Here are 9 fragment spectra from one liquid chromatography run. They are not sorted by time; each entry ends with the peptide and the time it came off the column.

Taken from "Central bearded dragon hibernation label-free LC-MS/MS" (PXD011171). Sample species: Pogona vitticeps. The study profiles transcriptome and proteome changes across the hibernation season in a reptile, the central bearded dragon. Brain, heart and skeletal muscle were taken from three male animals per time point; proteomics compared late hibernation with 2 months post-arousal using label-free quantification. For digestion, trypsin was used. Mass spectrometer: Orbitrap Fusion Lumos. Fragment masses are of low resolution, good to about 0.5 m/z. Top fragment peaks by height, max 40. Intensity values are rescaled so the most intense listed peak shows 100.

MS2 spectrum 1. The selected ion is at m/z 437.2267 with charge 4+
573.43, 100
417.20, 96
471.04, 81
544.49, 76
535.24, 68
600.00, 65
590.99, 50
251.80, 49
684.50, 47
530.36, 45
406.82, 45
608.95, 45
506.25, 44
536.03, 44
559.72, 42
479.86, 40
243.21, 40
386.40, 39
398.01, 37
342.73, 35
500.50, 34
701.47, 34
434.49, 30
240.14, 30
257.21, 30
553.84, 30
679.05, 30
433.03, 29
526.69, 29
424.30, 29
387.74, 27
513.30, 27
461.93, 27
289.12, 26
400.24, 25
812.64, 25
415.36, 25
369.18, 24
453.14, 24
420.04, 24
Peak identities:
573.43: y5
701.47: y6 +Q
415.36: y7++ +Q
479.86: y8++ +E
544.49: y9++ +E
608.95: y10++ +E
289.12: b2 +C(cam)K
417.20: b3 +Q
530.36: b4 +L
257.21: y2-H2O
400.24: b3-NH3
513.30: b4-NH3
433.03: precursor-H2O++++
Rank 1: C(cam)KQLEEEQQGLQKK - 0.99
tR = 32.7 min

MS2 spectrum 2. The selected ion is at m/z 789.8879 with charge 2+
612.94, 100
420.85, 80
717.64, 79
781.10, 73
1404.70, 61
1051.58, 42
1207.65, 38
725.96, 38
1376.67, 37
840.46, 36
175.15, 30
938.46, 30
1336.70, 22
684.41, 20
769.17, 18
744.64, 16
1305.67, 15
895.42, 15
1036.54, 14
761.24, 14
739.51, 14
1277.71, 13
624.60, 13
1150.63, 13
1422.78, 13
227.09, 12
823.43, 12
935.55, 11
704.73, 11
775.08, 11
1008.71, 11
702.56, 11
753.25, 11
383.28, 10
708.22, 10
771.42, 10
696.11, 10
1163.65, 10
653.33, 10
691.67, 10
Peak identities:
175.15: y1 +R
684.41: y5
840.46: y6 +R
612.94: y10++
725.96: y12++ +PE
739.51: b8
895.42: b9 +R
1305.67: b12 +C(cam)SY
653.33: b12++
1404.70: b13 +V
823.43: y6-NH3
938.46: y7-NH3
1051.58: y8-NH3
1150.63: y9-NH3
1207.65: y10-NH3
1336.70: y11-NH3
781.10: precursor-H2O++
Rank 1: GAPEGVIDRC(cam)SYVR - 0.99
tR = 42.6 min

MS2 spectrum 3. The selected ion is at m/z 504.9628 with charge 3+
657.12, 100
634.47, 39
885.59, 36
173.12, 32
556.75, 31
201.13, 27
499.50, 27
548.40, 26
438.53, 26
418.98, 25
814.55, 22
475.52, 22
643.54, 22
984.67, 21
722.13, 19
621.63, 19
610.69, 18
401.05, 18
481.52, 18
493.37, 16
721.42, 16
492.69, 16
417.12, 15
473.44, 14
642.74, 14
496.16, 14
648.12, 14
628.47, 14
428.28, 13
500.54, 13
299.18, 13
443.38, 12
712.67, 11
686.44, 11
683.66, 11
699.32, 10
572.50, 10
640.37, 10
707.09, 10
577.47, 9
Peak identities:
473.44: y4
572.50: y5 +V
686.44: y6 +N
814.55: y8 +GA
885.59: y9 +A
443.38: y9++
984.67: y10 +V
556.75: y11++ +K
621.63: y12++ +E
657.12: y13++ +A
438.53: y13+++
721.42: y14++ +E
481.52: y14+++
201.13: b2 +AE
401.05: b4 +AE
628.47: b6 +KV
699.32: b7 +A
634.47: b13++
648.12: y13-H2O++
173.12: a2
Rank 1: AEAEKVAGANVKVVK - 0.99
tR = 34.3 min

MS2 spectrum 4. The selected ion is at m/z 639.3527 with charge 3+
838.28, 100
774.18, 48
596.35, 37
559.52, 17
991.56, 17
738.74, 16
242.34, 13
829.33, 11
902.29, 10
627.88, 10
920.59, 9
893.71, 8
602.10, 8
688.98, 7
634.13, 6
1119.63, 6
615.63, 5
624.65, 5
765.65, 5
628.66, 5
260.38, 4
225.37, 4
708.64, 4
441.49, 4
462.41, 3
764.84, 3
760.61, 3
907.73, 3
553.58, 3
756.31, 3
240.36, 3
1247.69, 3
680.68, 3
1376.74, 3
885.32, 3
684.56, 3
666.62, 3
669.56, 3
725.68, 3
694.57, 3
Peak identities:
260.38: y2 +LK
760.61: y6
920.59: y7 +C(cam)
991.56: y8 +A
1119.63: y9 +K
1247.69: y10 +Q
624.65: y10++
1376.74: y11 +E
688.98: y11++
738.74: y12++ +V
774.18: y13++ +A
838.28: y14++ +K
902.29: y15++ +Q
602.10: y15+++
441.49: b4
669.56: b6 +VE
225.37: b2-NH3
907.73: b8-H2O
242.34: b2 or y2-H2O
829.33: b14++ or y14-H2O++
Rank 1: IQKAVEQKAC(cam)NC(cam)LLLK - 0.99
tR = 42.8 min

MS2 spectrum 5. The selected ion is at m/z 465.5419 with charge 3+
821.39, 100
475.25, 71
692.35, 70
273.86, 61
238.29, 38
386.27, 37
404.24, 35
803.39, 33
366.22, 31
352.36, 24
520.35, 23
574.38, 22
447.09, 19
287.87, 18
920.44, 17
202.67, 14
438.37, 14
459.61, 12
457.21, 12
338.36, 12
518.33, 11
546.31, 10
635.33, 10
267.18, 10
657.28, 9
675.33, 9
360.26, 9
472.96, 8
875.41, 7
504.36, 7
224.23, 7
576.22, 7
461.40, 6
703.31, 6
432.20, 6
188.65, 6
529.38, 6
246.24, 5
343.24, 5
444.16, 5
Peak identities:
246.24: y2 +VK
360.26: y3 +N
520.35: y4 +C(cam)
635.33: y5 +D
692.35: y6 +G
821.39: y7 +E
920.44: y8 +V
267.18: b2 +HE
404.24: b3 +H
202.67: b3++
475.25: b4 +A
238.29: b4++
574.38: b5 +V
287.87: b5++
703.31: b6 +E
352.36: b6++
875.41: b8 +GD
438.37: b8++
518.33: b9++ +C(cam)
386.27: b3-H2O
457.21: b4-H2O
546.31: a5
675.33: y6-NH3 or a6
459.61: precursor-H2O+++
Rank 1: HEHAVEGDC(cam)NVK - 0.99
tR = 26.9 min

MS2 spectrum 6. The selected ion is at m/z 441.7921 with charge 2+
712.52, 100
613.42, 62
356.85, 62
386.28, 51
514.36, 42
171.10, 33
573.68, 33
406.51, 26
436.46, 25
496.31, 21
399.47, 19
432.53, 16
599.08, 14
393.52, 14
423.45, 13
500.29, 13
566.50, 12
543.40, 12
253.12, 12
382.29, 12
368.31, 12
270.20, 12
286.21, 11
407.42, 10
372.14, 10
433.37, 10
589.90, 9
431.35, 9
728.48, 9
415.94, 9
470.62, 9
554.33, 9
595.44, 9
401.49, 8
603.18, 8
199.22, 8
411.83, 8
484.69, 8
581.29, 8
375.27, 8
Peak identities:
386.28: y4
514.36: y5 +K
613.42: y6 +V
712.52: y7 +V
356.85: y7++
406.51: y8++ +V
171.10: b2 +AV
270.20: b3 +V
Rank 1: AVVVKPAAK - 0.99
tR = 28.9 min

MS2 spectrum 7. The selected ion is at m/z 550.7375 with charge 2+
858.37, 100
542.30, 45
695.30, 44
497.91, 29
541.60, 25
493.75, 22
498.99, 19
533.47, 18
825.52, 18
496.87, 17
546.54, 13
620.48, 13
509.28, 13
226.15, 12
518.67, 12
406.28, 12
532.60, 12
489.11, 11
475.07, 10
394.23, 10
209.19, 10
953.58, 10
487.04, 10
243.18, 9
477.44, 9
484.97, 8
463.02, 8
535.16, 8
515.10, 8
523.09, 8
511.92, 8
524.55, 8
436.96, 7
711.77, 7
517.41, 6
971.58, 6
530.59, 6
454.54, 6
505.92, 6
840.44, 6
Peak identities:
394.23: y3 +SC(cam)K
509.28: y4 +D
695.30: y6 +GE
858.37: y7 +Y
493.75: y8++ +K
243.18: b2 +NK
406.28: b3 +Y
840.44: y7-H2O
226.15: b2-NH3
541.60: precursor-H2O++
Rank 1: NKYGEDSC(cam)K - 0.99
tR = 25.6 min

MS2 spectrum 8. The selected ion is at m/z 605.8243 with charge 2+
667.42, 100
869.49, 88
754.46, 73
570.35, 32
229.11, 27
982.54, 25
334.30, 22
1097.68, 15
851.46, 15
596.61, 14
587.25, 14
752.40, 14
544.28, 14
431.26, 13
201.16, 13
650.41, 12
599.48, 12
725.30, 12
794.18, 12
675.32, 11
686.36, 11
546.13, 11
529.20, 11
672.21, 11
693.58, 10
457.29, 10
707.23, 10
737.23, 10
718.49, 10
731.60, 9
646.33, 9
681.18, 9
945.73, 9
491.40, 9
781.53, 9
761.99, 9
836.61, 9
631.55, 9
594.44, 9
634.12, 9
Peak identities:
570.35: y5
667.42: y6 +P
334.30: y6++
754.46: y7 +S
869.49: y8 +D
982.54: y9 +I
1097.68: y10 +D
229.11: b2 +LD
457.29: b4 +ID
544.28: b5 +S
851.46: b8 +PPI
650.41: y6-NH3
201.16: a2
Rank 1: LDIDSPPINAR - 0.99
tR = 48.0 min

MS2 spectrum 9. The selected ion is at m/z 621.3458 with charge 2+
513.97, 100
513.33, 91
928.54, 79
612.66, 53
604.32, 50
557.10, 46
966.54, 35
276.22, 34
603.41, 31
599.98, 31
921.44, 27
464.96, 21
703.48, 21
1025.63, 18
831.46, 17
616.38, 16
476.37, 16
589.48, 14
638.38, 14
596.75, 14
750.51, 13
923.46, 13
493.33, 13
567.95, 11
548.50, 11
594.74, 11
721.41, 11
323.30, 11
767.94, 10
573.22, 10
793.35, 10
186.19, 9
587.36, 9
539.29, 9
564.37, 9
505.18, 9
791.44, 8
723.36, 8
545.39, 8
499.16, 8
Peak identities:
276.22: y2 +TR
476.37: y4 +AE
604.32: y5 +K
703.48: y6 +V
831.46: y7 +K
928.54: y8 +P
464.96: y8++
1025.63: y9 +P
513.33: y9++
557.10: y10++ +S
539.29: b5
638.38: b6 +V
966.54: b9 +KAE
587.36: y5-NH3
612.66: precursor-H2O++
Rank 1: (ac)-SSPPKVKAETR - 0.99
tR = 30.2 min